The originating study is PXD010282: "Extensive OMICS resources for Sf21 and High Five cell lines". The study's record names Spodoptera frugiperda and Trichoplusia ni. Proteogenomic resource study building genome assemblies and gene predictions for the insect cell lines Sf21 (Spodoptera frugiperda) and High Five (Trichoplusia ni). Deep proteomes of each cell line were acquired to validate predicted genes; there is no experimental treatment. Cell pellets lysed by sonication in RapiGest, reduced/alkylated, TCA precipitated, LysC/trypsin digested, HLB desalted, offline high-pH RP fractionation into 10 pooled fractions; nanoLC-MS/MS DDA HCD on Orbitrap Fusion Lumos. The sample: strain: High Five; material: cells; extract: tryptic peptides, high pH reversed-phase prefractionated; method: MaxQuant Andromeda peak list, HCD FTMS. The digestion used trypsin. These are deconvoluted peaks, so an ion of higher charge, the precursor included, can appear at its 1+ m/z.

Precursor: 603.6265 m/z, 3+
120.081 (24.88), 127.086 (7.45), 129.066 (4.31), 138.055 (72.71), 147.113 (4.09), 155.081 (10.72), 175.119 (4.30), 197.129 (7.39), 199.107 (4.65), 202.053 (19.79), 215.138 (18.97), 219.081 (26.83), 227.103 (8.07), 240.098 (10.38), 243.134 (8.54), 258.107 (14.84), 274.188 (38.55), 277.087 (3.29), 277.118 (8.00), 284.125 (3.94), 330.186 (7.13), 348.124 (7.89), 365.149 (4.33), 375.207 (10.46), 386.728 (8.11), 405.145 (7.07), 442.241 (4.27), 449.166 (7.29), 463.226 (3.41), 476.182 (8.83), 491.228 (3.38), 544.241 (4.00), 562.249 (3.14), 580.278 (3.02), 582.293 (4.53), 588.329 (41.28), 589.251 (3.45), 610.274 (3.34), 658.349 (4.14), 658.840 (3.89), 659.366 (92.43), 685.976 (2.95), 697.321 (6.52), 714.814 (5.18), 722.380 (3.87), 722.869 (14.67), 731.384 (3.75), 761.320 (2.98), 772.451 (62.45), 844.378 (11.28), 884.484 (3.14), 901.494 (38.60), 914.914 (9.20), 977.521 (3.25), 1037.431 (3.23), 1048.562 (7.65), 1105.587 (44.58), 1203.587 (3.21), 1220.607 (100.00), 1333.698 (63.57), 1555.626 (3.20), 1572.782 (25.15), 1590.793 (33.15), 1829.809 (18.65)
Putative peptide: AM(ox)EQLN(deam)GFELAGRPMK
How sure: 0.99
Modifications: oxidation on M2 and deamidation on N6
Molecular formula: C77H125N21O25S2
Monoisotopic mass: 1807.8597 Da
Precursor mass error: -1.1 ppm
Backbone bonds with an ion: 12 of 15
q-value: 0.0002
Neutral mass: 1807.858 Da
Residues whose order the peaks leave open: A1-M2, G12-R13, P14-M15
Fragment ions:
- 1220.607: y11+
- 659.366: y6+
- 1333.698: y12+
- 772.451: y7+
- 1105.587: y10+
- 588.329: y5+
- 901.494: y8+
- 1590.793: y14+
- 219.081: b2+
- 1572.782: y14-H2O+
- 120.081: imm. F
- 215.138: int. EL-CO
- 258.107: int. EQ
- 722.869: y13-NH3++
- 155.081: b2-CH4SO+
- 375.207: y3+
- 240.098: int. EQ-H2O
- 476.182: b4+
- 243.134: int. EL
- 386.728: y7++
- 277.118: int. FE
- 348.124: b3+
- 1048.562: y9+
- 449.166: int. N(deam)GFE
- 330.186: y6++
- 405.145: int. M(ox)EQ
- 697.321: b7-CH4SO+
- 582.293: prec-CH4SO+++
- 129.066: int. AG
- 442.241: y8-H2O++
- 658.349: y12-H2O++
- 147.113: y1+
- 284.125: b3-CH4SO+
- 658.840: y12-NH3++
- 722.380: y13-H2O++
- 731.384: y13++
- 277.087: int. M(ox)E
- 1037.431: b9+
- 1203.587: y11-NH3+
- 761.320: b7+